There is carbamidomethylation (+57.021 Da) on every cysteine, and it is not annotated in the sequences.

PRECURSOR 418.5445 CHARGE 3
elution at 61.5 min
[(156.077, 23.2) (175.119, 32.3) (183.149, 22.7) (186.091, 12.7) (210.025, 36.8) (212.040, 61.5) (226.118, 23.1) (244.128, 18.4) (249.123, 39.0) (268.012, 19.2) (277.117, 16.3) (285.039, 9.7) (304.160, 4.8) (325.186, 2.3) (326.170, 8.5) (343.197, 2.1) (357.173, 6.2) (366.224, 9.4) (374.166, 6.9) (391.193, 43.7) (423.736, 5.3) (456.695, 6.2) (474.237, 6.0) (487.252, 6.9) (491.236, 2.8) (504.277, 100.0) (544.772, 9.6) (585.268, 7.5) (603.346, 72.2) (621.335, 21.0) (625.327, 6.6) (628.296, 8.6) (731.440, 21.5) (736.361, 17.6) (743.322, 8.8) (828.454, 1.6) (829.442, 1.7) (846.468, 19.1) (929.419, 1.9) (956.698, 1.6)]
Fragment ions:
y1 +R	175.119
y2 +E	304.160
y3 +S	391.193
y4 +L	504.277
y5 +V	603.346
y6 +K	731.440
y6^2	366.224
y7 +D	846.468
y7^2	423.736
b2 +FE	277.117
y3-NH3	374.166
y4-NH3	487.252
y4-NH3^2	244.128
y7-H2O	828.454
y7-NH3	829.442
y9-H2O^2	544.772
a2	249.123
int(DKV)	343.197
int(MDKV)	474.237
Possible identities: {"FEMDKVLSER": "secure"}
Modified residues: none
Mass error: -0.4 ppm
Matched intensity: 57%
Bond coverage: 8 of 9
Precursor neutral mass: 1252.612 Da
Order taken from the database: F1-E2

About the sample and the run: The biological source of the sample is Salmo salar. Experimental condition: material: blood plasma. Protease: trypsin. What were the spectra measured on? Q Exactive.